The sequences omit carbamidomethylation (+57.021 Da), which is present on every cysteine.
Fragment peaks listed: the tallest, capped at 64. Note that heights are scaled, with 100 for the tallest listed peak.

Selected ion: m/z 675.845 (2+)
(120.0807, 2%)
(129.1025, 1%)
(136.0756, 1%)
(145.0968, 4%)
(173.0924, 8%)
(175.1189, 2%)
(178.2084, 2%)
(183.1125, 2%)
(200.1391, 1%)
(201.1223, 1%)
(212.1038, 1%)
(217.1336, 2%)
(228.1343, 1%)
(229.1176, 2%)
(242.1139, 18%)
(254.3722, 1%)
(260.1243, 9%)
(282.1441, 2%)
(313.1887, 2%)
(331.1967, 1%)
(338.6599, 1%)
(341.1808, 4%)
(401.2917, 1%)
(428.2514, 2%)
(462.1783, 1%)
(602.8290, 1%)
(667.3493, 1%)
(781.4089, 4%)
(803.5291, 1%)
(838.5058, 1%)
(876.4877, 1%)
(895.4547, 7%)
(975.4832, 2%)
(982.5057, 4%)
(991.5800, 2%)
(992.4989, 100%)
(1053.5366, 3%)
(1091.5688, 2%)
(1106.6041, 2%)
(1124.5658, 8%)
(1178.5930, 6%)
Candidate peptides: {"TASVPNFSQIMR": "weak", "TASVPNFSQLMR": "weak"}
The sequence fits with Ile and with Leu.
Labelled peaks for the first candidate: 175.1189 is y1, 781.4089 is y6, 895.4547 is y7, 992.4989 is y8, 1091.5688 is y9, 1178.5930 is y10, 173.0924 is b2, 260.1243 is b3, 242.1139 is b3-H2O, 341.1808 is b4-H2O, 145.0968 is a2, 212.1038 is int PN, 120.0807 is imm(F)

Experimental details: Organisms in this study: Spodoptera frugiperda and Trichoplusia ni. Recorded for this sample: strain: High Five; material: cells; extract: tryptic peptides, high pH reversed-phase prefractionated; method: MaxQuant Andromeda peak list, HCD FTMS. Proteolytic enzyme: trypsin. Charge deconvolution was applied to those fragments whose charge was readable.